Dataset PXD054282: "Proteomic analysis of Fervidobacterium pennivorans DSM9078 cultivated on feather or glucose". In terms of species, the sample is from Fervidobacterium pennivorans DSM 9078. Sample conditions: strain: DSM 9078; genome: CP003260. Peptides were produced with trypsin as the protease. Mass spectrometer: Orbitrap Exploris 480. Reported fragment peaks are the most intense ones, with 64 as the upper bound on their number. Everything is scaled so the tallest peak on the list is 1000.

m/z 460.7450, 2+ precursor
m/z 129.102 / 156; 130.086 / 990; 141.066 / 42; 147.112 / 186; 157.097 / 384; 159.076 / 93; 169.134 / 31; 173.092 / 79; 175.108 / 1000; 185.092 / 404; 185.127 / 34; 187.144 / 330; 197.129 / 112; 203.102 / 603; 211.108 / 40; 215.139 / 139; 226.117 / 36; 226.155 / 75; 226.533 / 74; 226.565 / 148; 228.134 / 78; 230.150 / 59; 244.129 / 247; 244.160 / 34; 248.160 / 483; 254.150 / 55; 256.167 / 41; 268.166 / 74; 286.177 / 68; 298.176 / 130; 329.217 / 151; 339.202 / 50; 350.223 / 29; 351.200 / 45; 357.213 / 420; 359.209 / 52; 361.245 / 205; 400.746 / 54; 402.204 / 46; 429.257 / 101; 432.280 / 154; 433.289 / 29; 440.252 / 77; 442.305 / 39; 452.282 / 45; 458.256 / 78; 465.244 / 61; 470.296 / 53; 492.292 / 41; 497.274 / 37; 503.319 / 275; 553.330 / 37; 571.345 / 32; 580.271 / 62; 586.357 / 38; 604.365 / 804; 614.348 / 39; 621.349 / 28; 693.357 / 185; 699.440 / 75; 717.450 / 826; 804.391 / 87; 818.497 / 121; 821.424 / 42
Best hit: VQLDNGFK
Certainty: confident, 99%
Mods: none
Calculated monoisotopic mass: 919.4763 Da
Error: -1.0 ppm
Explained intensity: 19%
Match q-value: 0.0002
Protein: Translation initiation factor IF-1 (infA, H9UD74)
Protein's organism: Fervidobacterium pennivorans
Observed mass: 919.475 Da
Assignments: 130.086 [y1-NH3], 147.112 [y1], 693.357 [y6], 129.102 [y1-H2O], 804.391 [y7-NH3], 228.134 [b2], 580.271 [y5], 465.244 [y4], 402.204 [y7-H2O++], 351.200 [y3], 821.424 [y7], 211.108 [b2-NH3]